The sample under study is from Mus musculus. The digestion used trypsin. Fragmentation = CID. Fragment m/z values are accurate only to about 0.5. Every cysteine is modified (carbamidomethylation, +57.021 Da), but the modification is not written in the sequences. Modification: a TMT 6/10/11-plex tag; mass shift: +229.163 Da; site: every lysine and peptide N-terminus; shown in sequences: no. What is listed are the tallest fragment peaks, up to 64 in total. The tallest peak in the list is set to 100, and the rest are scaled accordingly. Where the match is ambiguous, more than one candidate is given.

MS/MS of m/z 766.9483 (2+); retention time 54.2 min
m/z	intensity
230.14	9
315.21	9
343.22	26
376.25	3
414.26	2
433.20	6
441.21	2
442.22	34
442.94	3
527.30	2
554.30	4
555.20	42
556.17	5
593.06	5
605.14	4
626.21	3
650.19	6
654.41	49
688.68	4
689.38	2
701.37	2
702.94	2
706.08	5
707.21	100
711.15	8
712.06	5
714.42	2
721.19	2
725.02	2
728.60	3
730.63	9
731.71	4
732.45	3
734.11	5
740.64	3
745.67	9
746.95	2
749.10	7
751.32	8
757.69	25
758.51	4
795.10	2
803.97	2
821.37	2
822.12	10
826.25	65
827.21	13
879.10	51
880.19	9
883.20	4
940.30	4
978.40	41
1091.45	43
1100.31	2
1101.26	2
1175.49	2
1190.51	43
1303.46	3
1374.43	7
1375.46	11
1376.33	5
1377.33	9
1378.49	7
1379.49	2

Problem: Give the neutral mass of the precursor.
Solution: The neutral mass is 1531.882 Da, from (m/z − 1.00728) × 2.

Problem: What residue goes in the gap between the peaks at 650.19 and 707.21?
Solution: Between the peaks lies a gap of 57.02, matching glycine (G), for which the residue mass is 57.02.

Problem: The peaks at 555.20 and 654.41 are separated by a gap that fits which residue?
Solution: The spacing of 99.21 matches valine (V), whose residue mass is 99.07.

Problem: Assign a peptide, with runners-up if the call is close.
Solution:
  IVIVGDGGCGK 99%

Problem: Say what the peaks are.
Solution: a1 (315.21), b1 (343.22), y1 (376.25), a2 (414.26), y2 (433.20), b2 (442.22), a3 (527.30), b3 (555.20), b3 M+1 (556.17), y3 (593.06), a4 (626.21), y4 (650.19), b4 (654.41), y5 (707.21), b5 (711.15), b5 M+1 (712.06), p-18^2 (757.69), y6 (822.12), b6 (826.25), b6 M+1 (827.21), y7 (879.10), y7 M+1 (880.19), b8 (940.30), y8 (978.40), y9 (1091.45), b9 (1100.31), y10 (1190.51)

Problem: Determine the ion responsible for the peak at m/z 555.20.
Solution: mz=555.20; ion=b3; description=the first 3 residues (IVI), charge 1+

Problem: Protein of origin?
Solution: Rho-related GTP-binding protein RhoF (Rhof, Q8BYP3), residues 22 to 32.

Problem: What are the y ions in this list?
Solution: y1, y2, y3, y4, y5, y6, y7, y8, y9 and y10.